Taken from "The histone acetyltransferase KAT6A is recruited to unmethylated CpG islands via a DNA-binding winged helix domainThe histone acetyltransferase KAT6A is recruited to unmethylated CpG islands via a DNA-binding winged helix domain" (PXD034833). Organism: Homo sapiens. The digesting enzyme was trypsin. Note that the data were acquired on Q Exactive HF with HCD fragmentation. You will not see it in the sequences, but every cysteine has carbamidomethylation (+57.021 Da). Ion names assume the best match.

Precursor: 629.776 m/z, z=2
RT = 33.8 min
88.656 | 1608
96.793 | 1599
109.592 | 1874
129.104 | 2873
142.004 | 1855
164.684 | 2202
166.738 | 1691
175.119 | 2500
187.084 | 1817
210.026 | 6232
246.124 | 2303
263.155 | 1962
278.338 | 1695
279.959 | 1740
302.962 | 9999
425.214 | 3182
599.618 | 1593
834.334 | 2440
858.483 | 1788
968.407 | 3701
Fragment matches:
175.119	y1 +R
425.214	y3 +YS
834.334	b7
968.407	y8-NH3
246.124	a2
Peptide matches: {"SWSSRDDYSR": "60%", "something unlisted": "40%"}
Precursor neutral mass: 1257.537 Da